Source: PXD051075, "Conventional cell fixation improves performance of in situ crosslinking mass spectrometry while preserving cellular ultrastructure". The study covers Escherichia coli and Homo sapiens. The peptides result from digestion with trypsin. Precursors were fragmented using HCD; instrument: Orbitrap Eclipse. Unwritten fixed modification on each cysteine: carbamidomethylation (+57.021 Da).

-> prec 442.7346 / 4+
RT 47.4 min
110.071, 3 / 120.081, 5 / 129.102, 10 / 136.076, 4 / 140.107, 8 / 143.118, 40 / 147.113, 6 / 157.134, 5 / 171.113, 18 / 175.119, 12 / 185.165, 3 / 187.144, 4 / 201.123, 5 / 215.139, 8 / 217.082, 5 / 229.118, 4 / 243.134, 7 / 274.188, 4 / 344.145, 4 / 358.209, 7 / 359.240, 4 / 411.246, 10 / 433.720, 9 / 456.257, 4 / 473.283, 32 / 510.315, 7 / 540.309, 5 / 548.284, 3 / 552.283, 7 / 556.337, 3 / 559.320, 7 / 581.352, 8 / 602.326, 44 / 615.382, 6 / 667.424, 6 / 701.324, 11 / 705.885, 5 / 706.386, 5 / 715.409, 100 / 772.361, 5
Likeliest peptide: LDEGLRKEDMAVHVR
Match confidence: probable, 90%
Close rivals: none in contention
Modified residues: none; Formula: C74H126N24O24S; Monoisotopic mass: 1766.9098 Da; Intensity explained: 16%; Bonds covered: 8 of 14; Protein: E3 ubiquitin-protein ligase HUWE1 (HUWE1, Q7Z6Z7); Location: 4008-4022; Taxon: Homo sapiens; Measured neutral mass: 1766.909 Da; Order not shown by the fragments: G4-M10
Matched peaks: {"y(1)": 175.119, "y(2)": 274.188, "y(3)": 411.246, "y(4)": 510.315, "y(5)": 581.352, "y(12) 2+": 705.885, "y(14) 3+": 552.283, "b(2)": 229.118, "a(2)": 201.123, "immonium H": 110.071, "y(12) 2+ isotope": 706.386}